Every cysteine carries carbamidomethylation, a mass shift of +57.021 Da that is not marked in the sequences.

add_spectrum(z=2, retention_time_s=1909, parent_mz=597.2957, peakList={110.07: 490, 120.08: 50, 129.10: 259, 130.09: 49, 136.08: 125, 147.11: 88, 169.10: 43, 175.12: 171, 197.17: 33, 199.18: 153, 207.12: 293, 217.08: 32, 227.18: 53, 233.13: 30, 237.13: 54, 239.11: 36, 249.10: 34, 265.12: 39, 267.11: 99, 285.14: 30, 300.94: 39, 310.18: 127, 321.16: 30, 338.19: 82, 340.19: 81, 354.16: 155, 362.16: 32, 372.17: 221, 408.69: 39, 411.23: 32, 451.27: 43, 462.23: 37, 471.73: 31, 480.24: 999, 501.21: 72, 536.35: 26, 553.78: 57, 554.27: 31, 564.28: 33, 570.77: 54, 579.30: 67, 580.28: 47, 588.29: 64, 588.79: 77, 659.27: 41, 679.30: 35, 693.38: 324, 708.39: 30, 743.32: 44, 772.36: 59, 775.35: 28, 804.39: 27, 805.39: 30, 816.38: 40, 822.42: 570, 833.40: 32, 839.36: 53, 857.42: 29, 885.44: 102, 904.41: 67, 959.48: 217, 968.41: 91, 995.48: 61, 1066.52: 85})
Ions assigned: [(175.12, "y(1) +R"), (338.19, "y(2) +Y"), (451.27, "y(3) +I"), (693.38, "y(5) +NQ"), (822.42, "y(6) +E"), (959.48, "y(7) +H"), (480.24, "y(7)++"), (553.78, "y(8)++ +F"), (372.17, "b(3) +SFH"), (501.21, "b(4) +E"), (743.32, "b(6) +NQ"), (321.16, "y(2)-NH3"), (354.16, "b(3)-H2O"), (207.12, "a(2)"), (588.29, "precursor-H2O++"), (588.79, "precursor-NH3++"), (249.10, "int HE-H2O"), (267.11, "int HE"), (110.07, "immonium H"), (120.08, "immonium F"), (136.08, "immonium Y")]
Peptide matches:
- SFHENQIYR (99%)
Formula: C53H76N16O16 | Mass error: +12.0 ppm | Intensity explained: 64% | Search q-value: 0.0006 | Neutral mass: 1192.577 Da | Peptide ends: one end was not made by the enzyme | Order not fixed by the main ion series: N5-Q6

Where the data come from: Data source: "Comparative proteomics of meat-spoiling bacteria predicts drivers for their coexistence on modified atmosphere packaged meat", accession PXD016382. The sample: material: bacterial cells; medium: meat simulation medium; time: exponential growth phase. The digest was prepared with trypsin. Instrument used: Q Exactive HF-X. Fragmentation used: HCD.